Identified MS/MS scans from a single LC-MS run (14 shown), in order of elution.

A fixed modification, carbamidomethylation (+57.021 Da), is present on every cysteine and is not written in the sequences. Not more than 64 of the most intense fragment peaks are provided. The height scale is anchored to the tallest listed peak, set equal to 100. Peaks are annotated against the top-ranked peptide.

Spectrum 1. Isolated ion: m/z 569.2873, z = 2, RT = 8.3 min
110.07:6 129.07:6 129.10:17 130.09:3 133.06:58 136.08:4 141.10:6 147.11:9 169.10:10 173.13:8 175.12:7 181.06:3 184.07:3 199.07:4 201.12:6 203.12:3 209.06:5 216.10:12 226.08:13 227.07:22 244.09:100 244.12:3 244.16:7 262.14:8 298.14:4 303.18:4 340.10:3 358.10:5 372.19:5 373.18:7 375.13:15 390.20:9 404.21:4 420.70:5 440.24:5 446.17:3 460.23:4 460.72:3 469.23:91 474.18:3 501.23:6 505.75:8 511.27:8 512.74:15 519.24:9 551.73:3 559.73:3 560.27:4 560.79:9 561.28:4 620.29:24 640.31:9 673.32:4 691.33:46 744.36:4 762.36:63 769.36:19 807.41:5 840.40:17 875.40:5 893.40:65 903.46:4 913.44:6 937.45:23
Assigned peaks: 110.07 is immonium H; 173.13 is a(2); 175.12 is y(1); 201.12 is b(2); 298.14 is internal PAE; 303.18 is y(2); 420.70 is y(7)++; 440.24 is y(3); 460.23 is y(8)-H2O++; 460.72 is y(8)-NH3++; 469.23 is y(8)++; 511.27 is y(4); 512.74 is y(9)++; 640.31 is y(5); 769.36 is y(6); 840.40 is y(7); 937.45 is y(8)
Call: LSPAEEAHQR
How sure: near certain, 99%
Molecular formula: C47H76N16O17
Precursor mass error: +2.3 ppm
Bond coverage: 9 of 9
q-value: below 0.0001
Protein's organism: Mus musculus
Further peaks fit a co-eluting peptide: DQMAATEQDK, charge 2, m/z 568.75; its peaks: 147.11 is y(1); 244.09 is b(2); 262.14 is y(2); 375.13 is b(3); 390.20 is y(3); 446.17 is b(4); 519.24 is y(4); 620.29 is y(5); 691.33 is y(6); 762.36 is y(7); 893.40 is y(8)

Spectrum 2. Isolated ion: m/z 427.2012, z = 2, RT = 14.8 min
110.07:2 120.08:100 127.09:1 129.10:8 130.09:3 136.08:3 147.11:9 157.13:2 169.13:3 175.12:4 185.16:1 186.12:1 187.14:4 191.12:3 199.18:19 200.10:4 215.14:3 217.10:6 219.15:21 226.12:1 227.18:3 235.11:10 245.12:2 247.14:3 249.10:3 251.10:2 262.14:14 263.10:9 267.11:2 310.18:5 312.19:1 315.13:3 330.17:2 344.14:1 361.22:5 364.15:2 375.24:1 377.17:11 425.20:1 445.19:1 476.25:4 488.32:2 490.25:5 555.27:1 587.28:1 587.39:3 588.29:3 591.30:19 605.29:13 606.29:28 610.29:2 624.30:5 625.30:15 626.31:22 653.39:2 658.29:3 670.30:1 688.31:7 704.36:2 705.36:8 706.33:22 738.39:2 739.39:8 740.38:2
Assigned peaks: 120.08 is immonium F; 129.10 is y(1)-H2O; 130.09 is y(1)-NH3; 147.11 is y(1); 187.14 is internal TI-CO; 215.14 is internal TI; 235.11 is a(2); 262.14 is y(2); 263.10 is b(2); 330.17 is internal DTI; 344.14 is internal IDD; 364.15 is b(3); 377.17 is y(3); 445.19 is internal DTID; 490.25 is y(4); 591.30 is y(5); 688.31 is y(6)-H2O; 706.33 is y(6)
Call: FDTIDDK
How sure: near certain, 99%
Molecular formula: C37H56N8O15
Precursor mass error: +1.6 ppm
Bond coverage: 6 of 6
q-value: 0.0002
Protein's organism: Mus musculus
Further peaks fit a co-eluting peptide: FVEDVSR, charge 2, m/z 426.22; its peaks: 175.12 is y(1); 247.14 is b(2); 361.22 is y(3); 476.25 is y(4); 605.29 is y(5); 704.36 is y(6)

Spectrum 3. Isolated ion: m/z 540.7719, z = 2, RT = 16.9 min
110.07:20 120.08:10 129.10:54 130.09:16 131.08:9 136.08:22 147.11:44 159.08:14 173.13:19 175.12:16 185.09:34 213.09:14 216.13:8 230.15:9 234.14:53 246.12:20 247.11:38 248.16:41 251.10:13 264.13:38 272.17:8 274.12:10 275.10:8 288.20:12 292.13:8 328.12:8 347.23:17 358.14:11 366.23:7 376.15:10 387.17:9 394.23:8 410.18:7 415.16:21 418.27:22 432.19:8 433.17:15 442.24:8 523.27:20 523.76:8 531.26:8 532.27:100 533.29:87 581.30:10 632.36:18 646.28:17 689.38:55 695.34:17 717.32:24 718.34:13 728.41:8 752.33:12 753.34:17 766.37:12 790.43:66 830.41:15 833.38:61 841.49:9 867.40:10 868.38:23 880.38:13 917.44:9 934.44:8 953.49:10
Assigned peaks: 120.08 is immonium F; 129.10 is y(1)-H2O; 130.09 is y(1)-NH3; 147.11 is y(1); 230.15 is y(2)-H2O; 248.16 is y(2); 442.24 is b(4); 718.34 is b(6); 833.38 is b(7); 867.40 is y(7); 934.44 is b(8)
Call: GRLDFEDTK
How sure: near certain, 99%
Molecular formula: C46H73N13O17
Precursor mass error: +4.2 ppm
Bond coverage: 5 of 8
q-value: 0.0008
Protein's organism: Mus musculus

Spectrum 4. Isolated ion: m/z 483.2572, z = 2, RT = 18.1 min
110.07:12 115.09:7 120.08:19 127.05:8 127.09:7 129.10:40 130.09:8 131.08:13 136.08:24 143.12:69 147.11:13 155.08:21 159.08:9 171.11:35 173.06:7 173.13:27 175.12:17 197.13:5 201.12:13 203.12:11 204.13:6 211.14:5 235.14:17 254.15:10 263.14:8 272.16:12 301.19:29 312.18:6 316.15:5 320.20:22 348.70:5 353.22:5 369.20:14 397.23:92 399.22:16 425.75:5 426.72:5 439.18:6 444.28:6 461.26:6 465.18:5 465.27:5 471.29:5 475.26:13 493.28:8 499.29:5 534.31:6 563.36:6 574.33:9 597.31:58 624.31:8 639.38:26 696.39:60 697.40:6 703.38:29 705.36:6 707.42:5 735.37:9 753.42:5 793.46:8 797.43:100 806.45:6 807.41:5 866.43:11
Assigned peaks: 129.10 is y(1)-H2O; 130.09 is y(1)-NH3; 147.11 is y(1); 173.06 is b(2); 204.13 is y(2); 301.19 is y(3); 320.20 is y(7)++; 397.23 is y(9)++; 471.29 is y(5); 493.28 is internal PGPAGL; 639.38 is y(7); 793.46 is y(9)
Call: GDPGPAGLPGK
How sure: near certain, 99%
Molecular formula: C42H68N12O14
Precursor mass error: +2.1 ppm
Bond coverage: 6 of 10
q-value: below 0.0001
Protein's organism: Mus musculus

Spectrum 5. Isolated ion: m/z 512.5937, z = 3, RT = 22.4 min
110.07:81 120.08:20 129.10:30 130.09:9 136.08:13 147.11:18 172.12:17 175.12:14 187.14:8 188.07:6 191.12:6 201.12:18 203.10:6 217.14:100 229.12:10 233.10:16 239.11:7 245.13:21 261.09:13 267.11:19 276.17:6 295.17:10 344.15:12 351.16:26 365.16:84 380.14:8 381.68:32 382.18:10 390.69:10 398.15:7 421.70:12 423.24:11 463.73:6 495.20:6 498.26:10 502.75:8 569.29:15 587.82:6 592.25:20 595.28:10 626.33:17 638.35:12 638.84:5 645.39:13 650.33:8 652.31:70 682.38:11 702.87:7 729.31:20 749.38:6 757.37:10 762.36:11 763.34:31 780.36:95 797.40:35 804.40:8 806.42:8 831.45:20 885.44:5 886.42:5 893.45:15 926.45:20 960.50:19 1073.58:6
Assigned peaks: 129.10 is y(1)-H2O; 130.09 is y(1)-NH3; 147.11 is y(1); 233.10 is a(2); 261.09 is b(2); 587.82 is y(11)++; 638.35 is y(12)++; 645.39 is y(6); 702.87 is y(13)++; 831.45 is y(8); 960.50 is y(9); 1073.58 is y(10)
Call: METTIEGEGEALKK
How sure: very likely, 90%
Molecular formula: C64H110N16O25S
Precursor mass error: +2.9 ppm
Bond coverage: 8 of 13
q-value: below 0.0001
Protein's organism: Mus musculus

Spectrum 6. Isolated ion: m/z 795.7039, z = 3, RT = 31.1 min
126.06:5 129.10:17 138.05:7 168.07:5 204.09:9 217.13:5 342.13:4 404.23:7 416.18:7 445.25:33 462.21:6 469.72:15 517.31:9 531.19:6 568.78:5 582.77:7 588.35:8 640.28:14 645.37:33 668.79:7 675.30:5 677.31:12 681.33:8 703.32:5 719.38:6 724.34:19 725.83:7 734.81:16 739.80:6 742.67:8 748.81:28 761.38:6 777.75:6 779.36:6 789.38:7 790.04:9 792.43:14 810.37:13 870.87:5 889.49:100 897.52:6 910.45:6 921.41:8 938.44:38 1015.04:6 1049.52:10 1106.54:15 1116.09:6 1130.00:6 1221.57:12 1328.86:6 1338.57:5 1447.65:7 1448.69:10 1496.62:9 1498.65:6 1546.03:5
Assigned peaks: 342.13 is internal PED; 404.23 is y(3); 416.18 is internal SEAQ; 445.25 is y(8)++; 469.72 is b(8)++; 517.31 is y(4); 582.77 is b(10)++; 588.35 is y(5); 640.28 is b(11)++; 645.37 is y(6); 668.79 is b(12)++; 681.33 is b(6); 724.34 is y(13)++; 739.80 is b(13)-H2O++; 748.81 is b(13)++; 779.36 is y(14)-H2O++; 790.04 is precursor-NH3+++; 792.43 is y(7); 810.37 is b(7); 870.87 is b(15)++; 889.49 is y(8); 921.41 is y(16)++; 938.44 is b(8); 1049.52 is y(9); 1106.54 is y(10); 1221.57 is y(11); 1447.65 is y(13); 1496.62 is b(13)
Call: KSEAQHEQPEDGCPFGALTQR
How sure: near certain, 99%
Molecular formula: C99H153N31O36S
Precursor mass error: +3.5 ppm
Bond coverage: 13 of 20
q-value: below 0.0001
Protein's organism: Mus musculus

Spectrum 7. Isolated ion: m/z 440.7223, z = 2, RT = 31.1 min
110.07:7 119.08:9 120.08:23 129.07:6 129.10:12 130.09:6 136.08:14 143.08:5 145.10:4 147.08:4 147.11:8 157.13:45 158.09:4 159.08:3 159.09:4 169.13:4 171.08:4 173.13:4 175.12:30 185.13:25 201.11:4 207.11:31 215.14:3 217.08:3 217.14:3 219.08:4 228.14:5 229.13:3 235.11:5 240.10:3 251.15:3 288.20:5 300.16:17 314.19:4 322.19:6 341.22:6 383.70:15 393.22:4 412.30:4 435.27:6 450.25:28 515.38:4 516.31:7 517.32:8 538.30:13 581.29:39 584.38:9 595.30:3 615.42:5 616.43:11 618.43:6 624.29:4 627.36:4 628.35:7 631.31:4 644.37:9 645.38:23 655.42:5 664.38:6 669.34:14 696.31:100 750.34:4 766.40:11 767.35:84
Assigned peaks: 120.08 is immonium F; 157.13 is a(2); 158.09 is y(1)-NH3; 175.12 is y(1); 185.13 is b(2); 229.13 is y(2)-NH3; 300.16 is b(3); 393.22 is y(3); 450.25 is y(4); 581.29 is y(5); 696.31 is y(6); 767.35 is y(7)
Call: IADMGFAR
How sure: near certain, 99%
Molecular formula: C38H61N11O11S
Precursor mass error: +3.1 ppm
Bond coverage: 6 of 7
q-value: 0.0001

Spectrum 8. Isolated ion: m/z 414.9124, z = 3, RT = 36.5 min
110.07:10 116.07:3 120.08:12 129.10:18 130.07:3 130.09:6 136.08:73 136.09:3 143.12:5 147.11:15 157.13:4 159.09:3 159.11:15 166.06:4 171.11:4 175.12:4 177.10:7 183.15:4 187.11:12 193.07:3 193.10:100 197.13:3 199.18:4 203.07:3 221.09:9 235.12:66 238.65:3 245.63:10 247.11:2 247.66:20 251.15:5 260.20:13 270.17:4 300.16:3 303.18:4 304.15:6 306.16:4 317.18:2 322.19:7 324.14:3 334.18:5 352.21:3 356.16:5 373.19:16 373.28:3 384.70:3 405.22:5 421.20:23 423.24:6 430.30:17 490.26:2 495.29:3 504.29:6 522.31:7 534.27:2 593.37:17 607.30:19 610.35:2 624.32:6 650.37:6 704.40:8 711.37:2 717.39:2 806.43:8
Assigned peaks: 110.07 is immonium H; 129.10 is y(1)-H2O; 130.09 is y(1)-NH3; 136.08 is immonium Y; 147.11 is y(1); 157.13 is a(2); 260.20 is y(2); 322.19 is b(3); 334.18 is internal YGL; 373.28 is y(3); 405.22 is b(4)-H2O; 423.24 is b(4); 430.30 is y(4); 504.29 is b(5)-H2O; 522.31 is b(5); 593.37 is y(5); 650.37 is b(6); 704.40 is y(6)-NH3
Call: ALHTVQYGLLK
How sure: near certain, 99%
Molecular formula: C58H95N15O15
Precursor mass error: +1.7 ppm
Bond coverage: 8 of 10
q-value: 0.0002
Protein's organism: Mus musculus

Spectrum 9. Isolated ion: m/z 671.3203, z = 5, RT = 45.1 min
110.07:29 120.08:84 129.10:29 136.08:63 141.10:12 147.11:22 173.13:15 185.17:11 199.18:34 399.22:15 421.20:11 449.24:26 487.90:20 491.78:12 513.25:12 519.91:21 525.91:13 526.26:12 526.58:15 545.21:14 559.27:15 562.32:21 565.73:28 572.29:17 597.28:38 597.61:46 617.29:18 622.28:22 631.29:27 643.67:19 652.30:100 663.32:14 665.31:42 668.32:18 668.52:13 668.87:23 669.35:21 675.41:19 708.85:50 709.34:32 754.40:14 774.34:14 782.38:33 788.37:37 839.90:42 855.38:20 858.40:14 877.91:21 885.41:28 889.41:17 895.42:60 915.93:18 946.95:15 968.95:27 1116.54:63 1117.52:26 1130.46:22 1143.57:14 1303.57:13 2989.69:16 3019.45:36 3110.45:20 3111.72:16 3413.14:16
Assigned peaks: 110.07 is immonium H; 120.08 is immonium F; 129.10 is y(1)-H2O; 136.08 is immonium Y; 141.10 is a(2); 147.11 is y(1); 421.20 is b(12)+++; 449.24 is y(5); 487.90 is b(14)+++; 525.91 is b(15)+++; 562.32 is y(6); 572.29 is y(11)++; 597.28 is b(17)+++; 597.61 is b(17)+++ iso1; 622.28 is b(12)-H2O++; 631.29 is b(12)++; 652.30 is y(12)++; 669.35 is b(6); 675.41 is y(7); 708.85 is y(13)++; 782.38 is y(14)++; 788.37 is b(15)++; 839.90 is y(15)++; 889.41 is y(16)++; 895.42 is b(17)++; 968.95 is b(18)++; 1143.57 is y(11); 1303.57 is y(12)
Call: APSHIYSGHSSHVTNVDFLCEDSHLISTGGK
How sure: very likely, 90%
Molecular formula: C144H218N42O49S
Precursor mass error: +2.2 ppm
Bond coverage: 13 of 30
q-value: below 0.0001
Protein's organism: Mus musculus

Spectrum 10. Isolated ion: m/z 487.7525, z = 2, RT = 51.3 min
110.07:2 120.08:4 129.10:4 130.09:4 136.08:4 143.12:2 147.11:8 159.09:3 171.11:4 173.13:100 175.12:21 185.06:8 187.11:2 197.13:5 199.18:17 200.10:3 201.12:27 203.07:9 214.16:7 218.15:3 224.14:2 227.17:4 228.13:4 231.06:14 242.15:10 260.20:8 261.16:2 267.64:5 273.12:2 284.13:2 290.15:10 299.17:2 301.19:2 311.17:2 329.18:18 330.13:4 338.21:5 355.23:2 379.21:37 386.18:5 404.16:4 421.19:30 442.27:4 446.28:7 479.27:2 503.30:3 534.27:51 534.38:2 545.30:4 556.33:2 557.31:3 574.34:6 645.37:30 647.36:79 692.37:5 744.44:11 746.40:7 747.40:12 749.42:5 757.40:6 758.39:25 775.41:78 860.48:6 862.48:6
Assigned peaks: 129.10 is y(1)-H2O; 130.09 is y(1)-NH3; 147.11 is y(1); 159.09 is immonium W; 203.07 is a(2); 231.06 is b(2); 260.20 is y(2); 330.13 is b(3); 446.28 is y(3); 556.33 is y(4)-H2O; 557.31 is y(4)-NH3; 574.34 is y(4); 645.37 is y(5); 744.44 is y(6)
Call: DDVAQWLK
How sure: very likely, 90%
Molecular formula: C44H67N11O14
Precursor mass error: +3.6 ppm
Bond coverage: 6 of 7
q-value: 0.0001
Protein's organism: Mus musculus
Further peaks fit a co-eluting peptide: SLQLLMDR, charge 2, m/z 488.27; its peaks: 175.12 is y(1); 201.12 is b(2); 290.15 is y(2); 329.18 is b(3); 421.19 is y(3); 442.27 is b(4); 534.27 is y(4); 647.36 is y(5); 775.41 is y(6)

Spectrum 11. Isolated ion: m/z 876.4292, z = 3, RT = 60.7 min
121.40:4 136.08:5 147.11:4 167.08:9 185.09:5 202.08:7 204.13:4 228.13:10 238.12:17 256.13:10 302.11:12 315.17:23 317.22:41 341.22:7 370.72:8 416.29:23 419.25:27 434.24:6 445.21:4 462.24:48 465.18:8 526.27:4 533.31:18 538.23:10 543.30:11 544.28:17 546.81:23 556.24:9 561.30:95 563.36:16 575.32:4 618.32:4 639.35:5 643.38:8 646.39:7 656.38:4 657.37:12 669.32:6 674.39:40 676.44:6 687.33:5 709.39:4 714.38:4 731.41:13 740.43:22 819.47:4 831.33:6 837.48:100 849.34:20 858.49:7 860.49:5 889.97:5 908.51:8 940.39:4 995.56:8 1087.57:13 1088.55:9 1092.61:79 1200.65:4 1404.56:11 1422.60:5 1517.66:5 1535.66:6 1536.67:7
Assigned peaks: 136.08 is immonium Y; 147.11 is y(1); 167.08 is internal PS-H2O; 185.09 is internal PS; 202.08 is internal SGG; 238.12 is internal GTP-H2O; 256.13 is internal GTP; 302.11 is b(2); 317.22 is y(3); 370.72 is y(8)++; 419.25 is y(9)++; 465.18 is b(3); 546.81 is y(12)++; 643.38 is y(7); 740.43 is y(8); 819.47 is y(9)-H2O; 831.33 is b(7)-H2O; 837.48 is y(9); 849.34 is b(7); 889.97 is y(20)++; 908.51 is y(10); 995.56 is y(11); 1092.61 is y(12); 1404.56 is b(14)-H2O; 1422.60 is b(14); 1517.66 is b(15)-H2O; 1535.66 is b(15); 1536.67 is b(15) iso1
Call: WDYPEGTPSGGSSTLPSAPPPASAGLK
How sure: very likely, 90%
Molecular formula: C117H175N29O40
Precursor mass error: +4.1 ppm
Bond coverage: 12 of 26
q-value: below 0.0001
Protein's organism: Mus musculus

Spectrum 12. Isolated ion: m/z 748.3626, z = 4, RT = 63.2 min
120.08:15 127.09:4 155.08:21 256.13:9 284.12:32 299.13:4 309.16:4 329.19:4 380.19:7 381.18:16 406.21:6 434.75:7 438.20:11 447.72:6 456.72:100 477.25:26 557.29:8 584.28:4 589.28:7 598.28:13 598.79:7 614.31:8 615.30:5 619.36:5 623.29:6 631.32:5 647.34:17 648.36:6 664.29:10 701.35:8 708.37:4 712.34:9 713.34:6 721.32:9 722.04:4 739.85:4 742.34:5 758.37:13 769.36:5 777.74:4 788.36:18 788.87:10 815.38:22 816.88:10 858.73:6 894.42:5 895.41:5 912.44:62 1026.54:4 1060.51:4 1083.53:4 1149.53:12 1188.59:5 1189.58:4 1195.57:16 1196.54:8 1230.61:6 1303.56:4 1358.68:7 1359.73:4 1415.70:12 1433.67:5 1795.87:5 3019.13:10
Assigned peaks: 120.08 is immonium F; 127.09 is internal PG-CO; 155.08 is internal PG; 284.12 is internal PGE; 299.13 is internal PGGS; 309.16 is internal GPPG; 329.19 is y(3); 380.19 is internal PGPQ; 381.18 is internal PPGE; 406.21 is internal PGPPG; 438.20 is internal PGEPG; 447.72 is y(10)-H2O++; 456.72 is y(10)++; 477.25 is internal PGPPGA; 557.29 is y(5); 584.28 is internal PGPQGF; 589.28 is y(13)-H2O++; 598.28 is y(13)++; 614.31 is y(6); 619.36 is a(8); 647.34 is b(8); 701.35 is y(7); 739.85 is y(16)++; 758.37 is y(8); 788.36 is y(17)++; 815.38 is y(9); 816.88 is y(18)++; 894.42 is y(10)-H2O; 895.41 is y(10)-NH3; 912.44 is y(10); 1026.54 is b(12); 1195.57 is y(13); 1230.61 is b(14); 1358.68 is b(15); 1415.70 is b(16); 1795.87 is b(20)
Call: GLPGPPGAPGPQGFQGPPGEPGEPGGSGPMGPR
How sure: very likely, 90%
Molecular formula: C131H196N38O41S
Precursor mass error: +2.4 ppm
Bond coverage: 14 of 32
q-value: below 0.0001

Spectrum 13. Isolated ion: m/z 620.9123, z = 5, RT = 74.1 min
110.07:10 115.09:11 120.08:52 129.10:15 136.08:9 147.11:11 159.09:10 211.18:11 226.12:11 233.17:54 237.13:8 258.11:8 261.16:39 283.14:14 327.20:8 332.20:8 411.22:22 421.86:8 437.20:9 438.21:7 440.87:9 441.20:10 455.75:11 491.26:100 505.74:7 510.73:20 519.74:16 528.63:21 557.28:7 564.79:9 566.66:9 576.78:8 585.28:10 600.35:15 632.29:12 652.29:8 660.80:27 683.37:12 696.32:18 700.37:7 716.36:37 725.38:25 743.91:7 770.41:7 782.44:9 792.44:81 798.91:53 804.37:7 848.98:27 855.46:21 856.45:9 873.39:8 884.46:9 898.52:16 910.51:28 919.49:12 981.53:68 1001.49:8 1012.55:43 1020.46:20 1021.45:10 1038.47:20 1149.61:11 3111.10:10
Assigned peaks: 110.07 is immonium H; 120.08 is immonium F; 129.10 is y(1)-H2O; 147.11 is y(1); 159.09 is immonium W; 283.14 is internal PQG; 332.20 is internal AIF; 421.86 is b(11)+++; 437.20 is b(8)-H2O++; 438.21 is internal SNVH; 440.87 is b(12)+++; 441.20 is b(12)+++ iso1; 510.73 is b(9)-H2O++; 519.74 is b(9)++; 600.35 is y(5); 632.29 is b(11)++; 652.29 is b(12)-NH3++; 660.80 is b(12)++; 696.32 is b(13)++; 725.38 is y(13)++; 798.91 is y(14)++; 804.37 is b(7); 855.46 is y(15)++; 873.39 is b(8)-H2O; 919.49 is y(17)++; 1012.55 is y(9); 1020.46 is b(9)-H2O; 1038.47 is b(9); 1149.61 is y(10)
Call: AEHSHELSFPQGAIFSNVHPSVEPGWLK
How sure: very likely, 90%
Molecular formula: C142H206N38O41
Precursor mass error: +1.6 ppm
Bond coverage: 11 of 27
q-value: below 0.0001
Protein's organism: Mus musculus

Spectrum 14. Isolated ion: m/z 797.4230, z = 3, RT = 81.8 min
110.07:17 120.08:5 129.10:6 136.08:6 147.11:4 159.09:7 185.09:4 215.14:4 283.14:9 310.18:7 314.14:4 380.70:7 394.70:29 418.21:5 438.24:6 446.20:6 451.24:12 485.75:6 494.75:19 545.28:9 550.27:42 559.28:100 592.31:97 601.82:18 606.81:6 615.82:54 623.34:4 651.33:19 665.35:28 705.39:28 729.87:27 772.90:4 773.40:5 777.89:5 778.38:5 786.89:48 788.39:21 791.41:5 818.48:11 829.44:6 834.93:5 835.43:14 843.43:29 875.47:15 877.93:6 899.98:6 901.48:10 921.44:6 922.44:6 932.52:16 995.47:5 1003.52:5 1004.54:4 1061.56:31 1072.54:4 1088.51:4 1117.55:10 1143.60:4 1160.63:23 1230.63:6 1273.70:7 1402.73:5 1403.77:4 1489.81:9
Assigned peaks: 110.07 is immonium H; 120.08 is immonium F; 129.10 is y(1)-H2O; 136.08 is immonium Y; 147.11 is y(1); 185.09 is internal PS; 283.14 is internal PGQ; 310.18 is y(2); 394.70 is b(6)++; 438.24 is y(3); 446.20 is internal PGQY; 451.24 is b(7)++; 485.75 is b(8)-H2O++; 494.75 is b(8)++; 550.27 is b(9)-H2O++; 559.28 is b(9)++; 592.31 is y(5); 606.81 is b(10)-H2O++; 615.82 is b(10)++; 651.33 is b(5); 665.35 is b(11)++; 705.39 is y(6); 729.87 is b(12)++; 777.89 is b(13)-H2O++; 778.38 is b(13)-NH3++; 786.89 is b(13)++; 788.39 is b(6); 791.41 is precursor-H2O+++; 818.48 is y(7); 834.93 is b(14)-NH3++; 843.43 is b(14)++; 899.98 is b(15)++; 901.48 is b(7); 932.52 is y(8); 1061.56 is y(9); 1117.55 is b(9); 1143.60 is y(10)-NH3; 1160.63 is y(10); 1230.63 is b(10); 1489.81 is y(13)
Call: RPSFYHLSEIVENLLPGQYK
How sure: near certain, 99%
Molecular formula: C111H168N28O31
Precursor mass error: +1.7 ppm
Bond coverage: 14 of 19
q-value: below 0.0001
Protein's organism: Mus musculus

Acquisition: Organism: Mus musculus. Nuclear/cytoplasmic protein kit extraction, sonication, acetone precipitation, trypsin digestion, DTT/IAA; nanoLC (EASY-nLC 1200, 25 cm C18, 90 min gradient) on Orbitrap Exploris 480 with FAIMS (-45/-65 V), DDA top-25 HCD. Experimental condition: material: primary myoblasts; genotype: floxed control (Tnf flox); time: 2 days differentiation; extract: nuclear protein fraction. For digestion, trypsin was used. Acquired on Orbitrap Exploris 480 with HCD.